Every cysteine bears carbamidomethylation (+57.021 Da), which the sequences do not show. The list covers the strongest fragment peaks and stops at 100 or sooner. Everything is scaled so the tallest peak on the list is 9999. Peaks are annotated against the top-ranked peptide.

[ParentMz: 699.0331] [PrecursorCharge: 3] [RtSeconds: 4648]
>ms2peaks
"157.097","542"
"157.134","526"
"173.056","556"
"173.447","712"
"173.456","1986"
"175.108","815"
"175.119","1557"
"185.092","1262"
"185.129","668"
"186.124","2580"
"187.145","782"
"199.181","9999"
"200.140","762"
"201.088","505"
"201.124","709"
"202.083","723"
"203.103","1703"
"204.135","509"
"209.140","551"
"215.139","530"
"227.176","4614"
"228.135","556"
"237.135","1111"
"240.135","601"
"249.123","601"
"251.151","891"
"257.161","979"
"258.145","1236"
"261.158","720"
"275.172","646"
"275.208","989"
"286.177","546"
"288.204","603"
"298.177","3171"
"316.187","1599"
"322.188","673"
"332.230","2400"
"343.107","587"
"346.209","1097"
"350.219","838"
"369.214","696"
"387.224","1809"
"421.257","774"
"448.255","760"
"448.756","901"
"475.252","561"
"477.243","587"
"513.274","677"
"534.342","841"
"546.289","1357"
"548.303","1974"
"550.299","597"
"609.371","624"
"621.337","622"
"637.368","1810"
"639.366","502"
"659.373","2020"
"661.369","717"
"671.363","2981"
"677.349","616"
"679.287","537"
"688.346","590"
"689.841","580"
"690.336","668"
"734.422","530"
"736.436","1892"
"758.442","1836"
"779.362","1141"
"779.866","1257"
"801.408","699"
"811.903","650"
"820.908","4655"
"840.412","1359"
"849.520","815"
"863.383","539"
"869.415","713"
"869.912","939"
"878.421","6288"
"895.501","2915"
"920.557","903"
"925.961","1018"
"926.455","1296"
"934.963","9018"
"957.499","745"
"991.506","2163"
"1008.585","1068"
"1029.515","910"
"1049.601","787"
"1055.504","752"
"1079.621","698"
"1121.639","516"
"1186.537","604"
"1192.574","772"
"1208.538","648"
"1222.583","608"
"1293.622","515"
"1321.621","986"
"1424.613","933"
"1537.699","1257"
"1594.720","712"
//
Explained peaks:
ion	m/z
y2	275.208
y3	332.230
y5	548.303
y6	677.349
y7	840.412
y9	1055.504
y10	1186.537
y14++	820.908
y15++	878.421
y16++	934.963
y17++	991.506
b2	227.176
y14-H2O++	811.903
y15-H2O++	869.415
y15-NH3++	869.912
y16-H2O++	925.961
y16-NH3++	926.455
a2	199.181
Candidate sequences:
1) ILLN[Deamidated]GRLQMSQYESEGKK, firm
PTMs: deamidation on N4
Precursor error: -0.2 ppm
Share of listed intensity explained: 39%
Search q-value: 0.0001
Protein match: Single-stranded DNA-binding protein (ssb, Q8RE26)
Neutral mass: 2094.077 Da

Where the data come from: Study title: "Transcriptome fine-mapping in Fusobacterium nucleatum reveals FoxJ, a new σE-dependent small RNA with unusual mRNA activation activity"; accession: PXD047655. Organism: Fusobacterium nucleatum subsp. nucleatum ATCC 23726. Recorded for this sample: strain: ATCC 23726; material: cells; genome: NZ_CP028109.1. Proteins were cut into peptides with trypsin. The measurements used Orbitrap Fusion as the mass spectrometer and HCD for fragmentation.